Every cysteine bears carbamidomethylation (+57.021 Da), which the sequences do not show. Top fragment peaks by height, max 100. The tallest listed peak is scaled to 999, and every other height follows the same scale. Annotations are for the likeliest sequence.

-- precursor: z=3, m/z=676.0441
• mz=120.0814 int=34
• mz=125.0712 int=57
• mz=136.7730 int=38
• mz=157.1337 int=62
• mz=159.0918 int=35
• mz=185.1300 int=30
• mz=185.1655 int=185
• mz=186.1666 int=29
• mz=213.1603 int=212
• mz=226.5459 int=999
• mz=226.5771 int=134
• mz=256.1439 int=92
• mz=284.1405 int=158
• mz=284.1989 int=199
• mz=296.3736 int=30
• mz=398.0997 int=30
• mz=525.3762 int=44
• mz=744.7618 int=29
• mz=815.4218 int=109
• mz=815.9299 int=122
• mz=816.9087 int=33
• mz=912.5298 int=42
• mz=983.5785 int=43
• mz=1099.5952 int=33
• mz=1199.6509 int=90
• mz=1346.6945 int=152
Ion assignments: 912.5298 -> y7, 983.5785 -> y8, 1199.6509 -> y10, 1346.6945 -> y11, 815.4218 -> y13^2, 213.1603 -> b2, 284.1989 -> b3, 185.1655 -> a2, 120.0814 -> imm F, 159.0918 -> imm W, 186.1666 -> a2 M+1, 815.9299 -> y13^2 M+1
Putative peptide: IVAIPWFTDAGLLYYRK
How sure: highly likely
Other possibilities: none
Mods: none | Formula: C100H148N22O23 | Bonds covered: 7 of 16 | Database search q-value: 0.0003 | From protein: Carbohydrate ABC transporter substrate-binding protein, CUT1 family (Ferpe_0504, H9UAU9) | Position in protein: 128-144 | Residues the ladder does not order: I1-V2, P5-W6, T8-D9, G11-K17

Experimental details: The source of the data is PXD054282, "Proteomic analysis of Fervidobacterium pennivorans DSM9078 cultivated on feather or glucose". The sample under study is from Fervidobacterium pennivorans DSM 9078. Experimental condition: strain: DSM 9078; genome: CP003260. Enzyme: trypsin. Data were collected on Orbitrap Exploris 480.